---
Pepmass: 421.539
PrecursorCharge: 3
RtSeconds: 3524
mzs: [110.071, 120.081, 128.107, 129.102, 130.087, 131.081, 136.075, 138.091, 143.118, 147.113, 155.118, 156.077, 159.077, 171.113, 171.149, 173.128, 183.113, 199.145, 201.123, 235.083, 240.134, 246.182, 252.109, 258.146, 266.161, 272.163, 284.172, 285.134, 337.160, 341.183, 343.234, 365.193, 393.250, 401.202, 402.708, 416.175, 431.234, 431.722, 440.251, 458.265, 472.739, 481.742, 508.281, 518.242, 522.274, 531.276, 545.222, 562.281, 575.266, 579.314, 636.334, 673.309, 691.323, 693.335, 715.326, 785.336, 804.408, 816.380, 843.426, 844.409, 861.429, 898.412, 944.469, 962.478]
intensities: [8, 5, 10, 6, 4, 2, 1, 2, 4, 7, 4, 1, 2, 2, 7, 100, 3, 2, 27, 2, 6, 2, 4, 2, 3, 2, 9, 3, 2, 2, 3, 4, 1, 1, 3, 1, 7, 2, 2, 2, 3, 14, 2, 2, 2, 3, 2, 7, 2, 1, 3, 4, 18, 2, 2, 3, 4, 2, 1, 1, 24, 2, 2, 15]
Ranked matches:
  LNHLC[+45.9877]GADFVK (prob. 0.90)
Modifications: methylthio (MMTS) blocking on C5
Formula: C55H87N15O15S2
Calculated monoisotopic mass: 1261.5947 Da
Intensity explained: 15%
Cleavages seen: 10 of 10
Protein match: Phosphoacetylglucosamine mutase (Pgm3, A6I1U8)
Residues: 245-255
Protein's organism: Rattus norvegicus
Observed mass: 1261.595 Da
Order taken from the database: none
Identified fragments: 110.071 -> immonium H; 120.081 -> immonium F; 129.102 -> y1-H2O; 130.087 -> y1-NH3; 147.113 -> y1; 246.182 -> y2; 365.193 -> b3; 393.250 -> y3; 508.281 -> y4; 518.242 -> y9(2+); 562.281 -> y5-NH3; 575.266 -> y10(2+); 579.314 -> y5; 636.334 -> y6; 785.336 -> y7; 898.412 -> y8
Further peaks fit a co-eluting peptide: TVVTGIEMFHK (3+), giving 201.123 -> b2; 284.172 -> y2; 458.265 -> b5; 691.323 -> y5; 804.408 -> y6; 861.429 -> y7; 962.478 -> y8

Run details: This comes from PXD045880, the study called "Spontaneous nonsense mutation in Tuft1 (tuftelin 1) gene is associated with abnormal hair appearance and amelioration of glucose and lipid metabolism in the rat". This one is from Rattus norvegicus. The sample: strain: BXH6 recombinant inbred; material: liver; genotype: Tuft1 nonsense mutant. Protease for the digest: trypsin. Peptides were fragmented with HCD and the spectra were recorded on Orbitrap Exploris 480.